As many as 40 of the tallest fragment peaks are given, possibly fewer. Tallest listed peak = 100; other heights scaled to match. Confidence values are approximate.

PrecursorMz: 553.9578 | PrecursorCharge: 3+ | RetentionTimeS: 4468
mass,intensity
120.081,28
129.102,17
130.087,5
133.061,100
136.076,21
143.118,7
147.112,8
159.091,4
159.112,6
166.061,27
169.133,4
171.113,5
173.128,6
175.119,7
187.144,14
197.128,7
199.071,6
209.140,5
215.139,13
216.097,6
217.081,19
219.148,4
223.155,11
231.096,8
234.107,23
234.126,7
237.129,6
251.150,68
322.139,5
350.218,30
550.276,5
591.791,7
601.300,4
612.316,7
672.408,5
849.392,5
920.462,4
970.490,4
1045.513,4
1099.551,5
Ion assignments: 133.061 is y1 +N, 234.107 is y2 +T, 920.462 is y8, 251.150 is b2 +IH, 350.218 is b3 +V, 612.316 is b5 +FD, 970.490 is b8 +KET, 1099.551 is b9 +E, 550.276 is b9²⁺, 216.097 is y2-H2O, 217.081 is y2-NH3, 223.155 is a2, 187.144 is int LT-CO, 197.128 is int LT-H2O, 215.139 is int LT, 231.096 is int ET, 120.081 is F immonium
Top candidate: IHVFDKETELTITN
Conf.: 99%
Modifications: none
Molecular formula: C74H118N18O25
Theoretical neutral mass: 1658.8516 Da
Precursor mass error: +0.0 ppm
Bond coverage: 8 of 13

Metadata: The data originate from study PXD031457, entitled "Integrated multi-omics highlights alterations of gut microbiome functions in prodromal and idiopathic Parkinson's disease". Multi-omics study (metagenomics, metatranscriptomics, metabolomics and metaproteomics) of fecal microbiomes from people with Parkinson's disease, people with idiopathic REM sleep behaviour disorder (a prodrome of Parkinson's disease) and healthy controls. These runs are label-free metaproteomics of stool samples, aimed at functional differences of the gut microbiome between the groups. Peptides were produced with trypsin as the protease. Note that the instrument was Q Exactive HF.